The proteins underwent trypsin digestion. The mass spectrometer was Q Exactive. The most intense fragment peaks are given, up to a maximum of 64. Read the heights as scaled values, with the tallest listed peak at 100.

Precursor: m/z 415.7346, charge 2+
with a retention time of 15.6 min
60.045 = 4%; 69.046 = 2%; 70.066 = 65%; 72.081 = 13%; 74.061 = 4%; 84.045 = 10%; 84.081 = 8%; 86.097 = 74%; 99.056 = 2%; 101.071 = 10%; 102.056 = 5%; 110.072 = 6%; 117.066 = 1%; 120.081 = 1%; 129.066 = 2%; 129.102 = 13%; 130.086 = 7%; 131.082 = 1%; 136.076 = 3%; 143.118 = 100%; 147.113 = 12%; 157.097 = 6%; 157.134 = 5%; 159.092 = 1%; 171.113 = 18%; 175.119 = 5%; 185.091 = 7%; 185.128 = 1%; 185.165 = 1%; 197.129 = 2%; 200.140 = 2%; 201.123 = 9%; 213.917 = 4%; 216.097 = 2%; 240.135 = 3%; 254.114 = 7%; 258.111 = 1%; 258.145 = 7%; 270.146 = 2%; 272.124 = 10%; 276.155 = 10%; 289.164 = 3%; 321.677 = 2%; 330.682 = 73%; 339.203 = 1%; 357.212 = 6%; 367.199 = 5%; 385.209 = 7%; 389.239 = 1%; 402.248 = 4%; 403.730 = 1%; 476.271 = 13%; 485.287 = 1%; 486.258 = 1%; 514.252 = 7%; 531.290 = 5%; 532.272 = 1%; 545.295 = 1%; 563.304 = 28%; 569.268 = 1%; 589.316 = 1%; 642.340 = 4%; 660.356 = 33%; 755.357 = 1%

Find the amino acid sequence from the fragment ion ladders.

Precursor (2+) at m/z 415.7346: neutral mass 829.455 Da.

y ions, from the C-terminus, starting at water plus a proton (19.018):
y1 147.113: +128.095 = K
y2 276.155: +129.042 = E
y3 389.239: +113.084 = L/I
y4 476.271: +87.032 = S
y5 563.304: +87.033 = S
y6 660.356: +97.052 = P
Remainder from the last y ion to MH+: 170.11 = maybe A + V, or G + L/I; order not shown

From these steps alone: (170.11 Da)PSSLEK. Each L may be isoleucine.

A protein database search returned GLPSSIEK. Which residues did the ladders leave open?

GL weighs 170.106, for the gap of 170.11.
Whole peptide: calculated 829.455 Da, measured 829.455.

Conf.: very strong, 99%
Explained peaks: S immonium 60.05, P immonium 70.07, E-H2O immonium 84.05, K-NH3 immonium 84.08, L/I immonium 86.10, E immonium 102.06, y1-H2O 129.10, y1-NH3 130.09, a2 143.12, y1 147.11, int(PS-CO) 157.10, b2 171.11, int(PS) 185.09, int(SI) 201.12, int(PSS-H2O) 254.11, y2-H2O 258.15, int(PSS) 272.12, y2 276.16, y6-H2O++ 321.68, y6++ 330.68, int(LPSS) 385.21, y3 389.24, y4 476.27, int(PSSIE) 514.25, y5-H2O 545.30, y5 563.30, y6-H2O 642.34, y6 660.36